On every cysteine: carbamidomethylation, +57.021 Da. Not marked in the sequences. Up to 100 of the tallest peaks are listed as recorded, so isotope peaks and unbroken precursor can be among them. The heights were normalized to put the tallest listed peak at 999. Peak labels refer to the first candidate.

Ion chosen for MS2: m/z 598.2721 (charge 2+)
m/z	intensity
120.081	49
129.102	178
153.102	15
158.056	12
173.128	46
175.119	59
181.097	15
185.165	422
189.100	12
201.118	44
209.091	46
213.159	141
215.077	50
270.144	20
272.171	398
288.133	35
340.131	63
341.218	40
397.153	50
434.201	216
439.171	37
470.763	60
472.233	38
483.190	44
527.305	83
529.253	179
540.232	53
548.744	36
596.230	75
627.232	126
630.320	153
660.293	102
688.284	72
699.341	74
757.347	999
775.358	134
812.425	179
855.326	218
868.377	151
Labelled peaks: [(175.119, "y1 +R"), (272.171, "y2 +P"), (439.171, "y3 +S[+79.9663]"), (627.232, "y5 +GM"), (855.326, "y7 +PM"), (548.744, "y9²⁺ +IQ"), (213.159, "b2 +VI"), (341.218, "b3 +Q"), (472.233, "y4-H3PO4"), (529.253, "y5-H3PO4"), (660.293, "y6-H3PO4"), (757.347, "y7-H3PO4"), (483.190, "y8-H2O²⁺"), (185.165, "a2")]
Interpretation: VIQPMGMS[+79.9663]PR
How sure: 99%
Chemical formula: C47H83N14O16PS2
Precursor mass error: +0.5 ppm
Share of listed intensity explained: 60%
Protein: Chaperone Ric-8A (RIC8A, Q9NPQ8)
Protein positions: 495-504
Taxon: Homo sapiens
Neutral mass: 1194.530 Da
Order not shown by the fragments: P4-M5, G6-M7

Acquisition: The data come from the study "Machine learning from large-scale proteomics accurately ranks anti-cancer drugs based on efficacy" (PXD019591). Origin (species): Homo sapiens. Recorded for this sample: material: cancer cell line. The sample was digested using trypsin. The data come from Q Exactive Plus.